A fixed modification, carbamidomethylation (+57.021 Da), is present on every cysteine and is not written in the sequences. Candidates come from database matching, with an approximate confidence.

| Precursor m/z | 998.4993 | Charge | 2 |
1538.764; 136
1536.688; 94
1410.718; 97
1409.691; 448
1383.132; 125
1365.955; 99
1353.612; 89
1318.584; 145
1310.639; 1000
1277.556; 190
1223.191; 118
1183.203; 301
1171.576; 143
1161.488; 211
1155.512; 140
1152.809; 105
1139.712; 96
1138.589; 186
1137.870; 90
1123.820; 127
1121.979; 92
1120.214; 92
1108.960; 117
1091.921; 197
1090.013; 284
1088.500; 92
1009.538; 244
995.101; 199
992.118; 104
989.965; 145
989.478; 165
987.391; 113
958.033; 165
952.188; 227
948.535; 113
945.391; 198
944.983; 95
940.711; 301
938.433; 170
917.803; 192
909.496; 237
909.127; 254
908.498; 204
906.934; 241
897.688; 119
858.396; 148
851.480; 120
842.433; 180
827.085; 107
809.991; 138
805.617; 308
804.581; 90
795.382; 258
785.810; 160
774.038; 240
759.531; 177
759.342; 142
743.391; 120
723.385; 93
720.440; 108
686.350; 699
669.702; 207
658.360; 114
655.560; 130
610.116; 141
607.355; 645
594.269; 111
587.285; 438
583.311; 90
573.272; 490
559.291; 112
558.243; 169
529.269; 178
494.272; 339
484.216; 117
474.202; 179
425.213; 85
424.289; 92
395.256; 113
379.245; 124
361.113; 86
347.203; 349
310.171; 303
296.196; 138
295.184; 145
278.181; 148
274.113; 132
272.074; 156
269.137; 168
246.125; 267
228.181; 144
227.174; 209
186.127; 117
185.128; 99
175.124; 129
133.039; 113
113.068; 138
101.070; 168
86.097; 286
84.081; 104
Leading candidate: IAECLVGDETGMIIFTAR
Est. probability: 99%
Next best: none
Theoretical neutral mass: 1994.9805 Da | Matched intensity: 29% | Cleavages seen: 12 of 17 | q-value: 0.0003 | Precursor neutral mass: 1994.984 Da
Peak labels: {"y3": 347.203, "y4": 494.272, "y5": 607.355, "y6": 720.440, "y7": 851.480, "y8": 908.498, "y9": 1009.538, "y10": 1138.589, "y12": 1310.639, "b2": 185.128, "b4": 474.202, "b5": 587.285, "b6": 686.350, "b8": 858.396, "b10": 1088.500, "a5": 559.291, "a6": 658.360, "imm(L/I)": 86.097}

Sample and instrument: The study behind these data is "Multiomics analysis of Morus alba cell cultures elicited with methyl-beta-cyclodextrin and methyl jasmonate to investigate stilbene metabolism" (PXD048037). This sample is of Morus alba origin. The sample: material: suspension culture cells; extract: total protein, phenol extraction, tryptic digest. The protein sample was treated with trypsin for digestion. Run on 6550 iFunnel Q-TOF LC/MS, fragmented with CID.